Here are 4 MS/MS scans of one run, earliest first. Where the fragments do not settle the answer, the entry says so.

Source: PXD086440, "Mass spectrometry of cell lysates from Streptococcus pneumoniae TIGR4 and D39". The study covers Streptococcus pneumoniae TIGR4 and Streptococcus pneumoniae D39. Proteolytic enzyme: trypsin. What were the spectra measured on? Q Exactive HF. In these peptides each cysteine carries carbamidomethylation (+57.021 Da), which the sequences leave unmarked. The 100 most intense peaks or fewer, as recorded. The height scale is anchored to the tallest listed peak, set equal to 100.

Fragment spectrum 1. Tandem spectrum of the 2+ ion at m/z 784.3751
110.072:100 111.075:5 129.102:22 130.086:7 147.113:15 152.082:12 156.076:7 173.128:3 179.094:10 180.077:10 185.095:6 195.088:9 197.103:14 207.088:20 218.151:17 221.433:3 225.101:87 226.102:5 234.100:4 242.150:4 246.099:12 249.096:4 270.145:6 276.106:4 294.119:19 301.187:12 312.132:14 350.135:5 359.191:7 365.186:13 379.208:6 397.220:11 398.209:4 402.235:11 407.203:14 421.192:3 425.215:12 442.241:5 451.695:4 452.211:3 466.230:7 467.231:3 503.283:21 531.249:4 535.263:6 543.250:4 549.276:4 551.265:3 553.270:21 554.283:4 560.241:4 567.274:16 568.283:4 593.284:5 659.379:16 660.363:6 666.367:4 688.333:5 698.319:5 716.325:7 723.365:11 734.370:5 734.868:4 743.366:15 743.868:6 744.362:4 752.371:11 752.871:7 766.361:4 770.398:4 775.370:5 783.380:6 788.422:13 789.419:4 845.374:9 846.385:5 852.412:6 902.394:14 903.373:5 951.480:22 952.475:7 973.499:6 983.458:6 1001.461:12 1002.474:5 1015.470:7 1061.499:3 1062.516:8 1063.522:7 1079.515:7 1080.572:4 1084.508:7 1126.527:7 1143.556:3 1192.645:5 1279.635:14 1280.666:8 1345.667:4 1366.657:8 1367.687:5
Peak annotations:
ion	m/z
Imm-H	110.07
Imm-H isotope	111.08
y(1)-H2O	129.10
y(1)-NH3	130.09
y(1)	147.11
a(2)	197.10
b(2)-H2O	207.09
y(2)	218.15
b(2)	225.10
b(2) isotope	226.10
internal IQ	242.15
b(3)-H2O	294.12
y(3)-CH4SO	301.19
b(3)	312.13
internal YEG	350.14
internal GVTT	359.19
y(3)	365.19
a(4)	397.22
y(4)-CH4SO	402.24
b(4)-H2O	407.20
b(4)	425.22
b(8) 2+	451.70
y(4)	466.23
y(4) isotope	467.23
y(5)-CH4SO	503.28
b(5)-H2O	535.26
b(10)-NH3 2+	543.25
y(5)-H2O	549.28
b(5)	553.27
y(5)	567.27
b(11)-H2O 2+	593.28
a(6)	688.33
b(6)-H2O	698.32
b(6)	716.33
y(7)	723.37
prec-CH4SO 2+	752.37
prec-CH4SO 2+ isotope	752.87
prec-H2O 2+	775.37
b(7)	845.37
b(7) isotope	846.39
y(8)	852.41
b(8)	902.39
y(9)-CH4SO	951.48
y(9)-CH4SO isotope	952.48
b(9)-H2O	983.46
b(9)	1001.46
y(9)	1015.47
b(10)-H2O	1084.51
y(10)-NH3	1126.53
y(10)	1143.56
Call: HSSIQYEGVTTM[Oxidation]AK
Estimated confidence: near certain
Matched intensity: 68%
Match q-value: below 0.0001
Source protein: Formate acetyltransferase (pflB, A0A0H2ZQE4)
Protein's organism: Streptococcus pneumoniae
Measured neutral mass: 1566.736 Da
Residues the ladder does not order: H1-S2

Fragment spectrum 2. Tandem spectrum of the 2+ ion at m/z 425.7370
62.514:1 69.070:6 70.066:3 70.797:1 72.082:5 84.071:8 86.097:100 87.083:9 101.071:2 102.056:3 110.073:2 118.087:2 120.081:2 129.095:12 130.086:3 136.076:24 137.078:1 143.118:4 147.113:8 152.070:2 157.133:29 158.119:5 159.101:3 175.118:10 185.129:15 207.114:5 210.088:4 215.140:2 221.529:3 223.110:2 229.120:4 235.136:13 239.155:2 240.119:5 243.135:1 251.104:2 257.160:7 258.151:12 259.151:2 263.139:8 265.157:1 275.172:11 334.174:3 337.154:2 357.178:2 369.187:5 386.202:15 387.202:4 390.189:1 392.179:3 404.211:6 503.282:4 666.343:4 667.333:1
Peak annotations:
ion	m/z
Imm-V	72.08
Imm-L/I	86.10
Imm-Q	101.07
Imm-E	102.06
y(1)-NH3	130.09
Imm-Y	136.08
Imm-Y isotope	137.08
y(1)	147.11
a(2)	157.13
b(2)	185.13
internal VE	229.12
y(4)-H2O 2+	243.14
y(2)-H2O	257.16
internal YV	263.14
y(2)	275.17
internal AYV	334.17
internal VEQ	357.18
y(3)-H2O	386.20
y(3)-H2O isotope	387.20
internal YVE	392.18
y(3)	404.21
y(4)	503.28
y(5)	666.34
Call: IAYVEQK
Estimated confidence: near certain
Matched intensity: 67%
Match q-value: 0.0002
Source protein: Manganese ABC transporter, ATP-binding protein (psaB, A0A0H2ZNF3)
Protein's organism: Streptococcus pneumoniae
Measured neutral mass: 849.459 Da
Residues the ladder does not order: I1-A2

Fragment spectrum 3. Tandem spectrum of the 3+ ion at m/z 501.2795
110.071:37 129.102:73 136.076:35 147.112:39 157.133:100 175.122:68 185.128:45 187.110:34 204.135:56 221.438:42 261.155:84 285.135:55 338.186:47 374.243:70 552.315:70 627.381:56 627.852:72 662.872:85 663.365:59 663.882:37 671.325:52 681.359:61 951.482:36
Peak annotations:
ion	m/z
y(1)-H2O	129.10
y(1)	147.11
a(2)	157.13
b(2)	185.13
y(2)-NH3	187.11
y(2)	204.14
y(3)	261.16
y(4)	374.24
Call: LAGMRPIM[Oxidation]LELGGK
Estimated confidence: likely
Alternative assignments: LAGM[Oxidation]RPIMLELGGK, long shot
Source protein: NADP-dependent glyceraldehyde-3-phosphate dehydrogenase (gapN, A0A0H2ZNN4)
Protein's organism: Streptococcus pneumoniae
Measured neutral mass: 1500.817 Da

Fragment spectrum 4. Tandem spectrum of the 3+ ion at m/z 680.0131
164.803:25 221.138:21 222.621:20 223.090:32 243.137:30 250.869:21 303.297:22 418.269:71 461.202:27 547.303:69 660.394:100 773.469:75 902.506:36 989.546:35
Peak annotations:
ion	m/z
y(4)	418.27
internal PTFD	461.20
y(5)	547.30
y(6)	660.39
y(7)	773.47
y(8)	902.51
y(9)	989.55
Call: APTFDELSTSSEILETGIK
Estimated confidence: very likely
Matched intensity: 71%
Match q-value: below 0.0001
Source protein: ATP synthase subunit beta (atpD, Q04HT9)
Protein's organism: Streptococcus pneumoniae
Measured neutral mass: 2037.017 Da
Residues the ladder does not order: A1-S10, T16-K19